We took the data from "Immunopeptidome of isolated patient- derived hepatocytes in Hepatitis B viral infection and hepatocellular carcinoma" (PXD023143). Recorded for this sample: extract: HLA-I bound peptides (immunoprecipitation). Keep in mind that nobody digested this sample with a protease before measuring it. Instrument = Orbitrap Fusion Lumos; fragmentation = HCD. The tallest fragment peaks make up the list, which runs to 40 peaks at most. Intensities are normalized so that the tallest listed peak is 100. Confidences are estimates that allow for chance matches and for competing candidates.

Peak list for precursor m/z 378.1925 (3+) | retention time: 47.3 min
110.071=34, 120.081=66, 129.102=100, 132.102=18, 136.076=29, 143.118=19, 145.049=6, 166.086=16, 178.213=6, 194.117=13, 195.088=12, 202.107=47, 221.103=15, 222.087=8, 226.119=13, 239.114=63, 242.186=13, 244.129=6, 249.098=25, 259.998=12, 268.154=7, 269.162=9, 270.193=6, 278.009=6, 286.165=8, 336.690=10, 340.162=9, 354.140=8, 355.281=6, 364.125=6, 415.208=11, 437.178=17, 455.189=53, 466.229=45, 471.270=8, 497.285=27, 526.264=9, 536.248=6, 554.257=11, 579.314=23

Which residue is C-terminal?
Phenylalanine (F)

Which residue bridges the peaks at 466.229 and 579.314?
The gap comes to 113.085. The residue that fits is leucine or isoleucine (L/I), residue mass 113.084.

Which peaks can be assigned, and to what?
y1 +F = 166.09, y4 +KDG = 466.23, y5 +L = 579.31, b2 +TH = 239.11, b3 +T = 340.16, b4 +D = 455.19, b5 +V = 554.26, b2-H2O = 221.10, b4-H2O = 437.18, b5-H2O = 536.25, a5 = 526.26, internal LK = 242.19, internal KD = 244.13, internal HTD = 354.14, immonium H = 110.07, immonium F = 120.08

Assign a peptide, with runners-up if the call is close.
1) THTDVLKDGF: 0.99